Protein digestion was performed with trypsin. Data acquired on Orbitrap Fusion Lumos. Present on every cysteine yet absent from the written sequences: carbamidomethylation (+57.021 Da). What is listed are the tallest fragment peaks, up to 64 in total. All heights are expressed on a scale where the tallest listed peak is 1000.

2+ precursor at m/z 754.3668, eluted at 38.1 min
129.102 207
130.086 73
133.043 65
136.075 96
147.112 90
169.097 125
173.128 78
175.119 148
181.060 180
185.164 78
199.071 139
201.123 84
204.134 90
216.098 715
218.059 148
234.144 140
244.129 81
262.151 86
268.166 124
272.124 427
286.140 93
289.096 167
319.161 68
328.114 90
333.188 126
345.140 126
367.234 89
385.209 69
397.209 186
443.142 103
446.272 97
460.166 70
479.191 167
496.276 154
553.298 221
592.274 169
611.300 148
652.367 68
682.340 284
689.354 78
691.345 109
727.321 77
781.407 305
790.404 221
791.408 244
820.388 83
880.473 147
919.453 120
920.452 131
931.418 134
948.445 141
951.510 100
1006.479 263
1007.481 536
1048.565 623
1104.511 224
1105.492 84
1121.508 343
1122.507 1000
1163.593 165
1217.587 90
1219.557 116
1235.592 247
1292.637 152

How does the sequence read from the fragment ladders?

The precursor at m/z 754.3668 with charge 2+ has a neutral mass of 1506.719 Da.

y ladder, starting at 19.018 for water plus a proton, read from the C-terminus:
y1 147.112: +128.094 = K
y2 234.144: +87.032 = S
y3 397.209: +163.065 = Y
y4 496.276: +99.067 = V
y5 611.300: +115.024 = D
y6 682.340: +71.040 = A
y7 781.407: +99.067 = V
y8 880.473: +99.066 = V
y9 951.510: +71.037 = A
y10 1048.565: +97.055 = P
y11 1163.593: +115.028 = D
y12 1292.637: +129.044 = E
Last y ion to whole peptide (MH+): 215.09 = a gap that fits N + T, or Q + S (order open)

The b-ion series, read from the N-terminus, with a start of 1.007 (one proton):
b2 216.098: +215.091 = a gap that fits N + T, or Q + S (order open)
b3 345.140: +129.042 = E
b4 460.166: +115.026 = D
b 727.321: +267.155 = an unassigned stretch

Reading, N- to C-terminus: [215.091]EDPAVVADVYSK (unresolved stretches are given as masses).

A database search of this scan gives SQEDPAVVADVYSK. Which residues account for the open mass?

SQ weighs 215.091, for the gap of 215.091.
Total: 1506.720 Da calculated, 1506.719 Da from the precursor.

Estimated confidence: confident, 99%
Peak annotations: 147.11 [y1], 234.14 [y2], 397.21 [y3], 496.28 [y4], 611.30 [y5], 682.34 [y6], 781.41 [y7], 880.47 [y8], 951.51 [y9], 1048.57 [y10], 1163.59 [y11], 1292.64 [y12], 216.10 [b2], 345.14 [b3], 460.17 [b4], 727.32 [b7], 129.10 [y1-H2O], 130.09 [y1-NH3], 199.07 [b2-NH3], 328.11 [b3-NH3], 443.14 [b4-NH3], 268.17 [internal PAV], 286.14 [internal VAD], 367.23 [internal PAVV], 385.21 [internal VVAD], 553.30 [internal PAVVAD], 136.08 [Y immonium]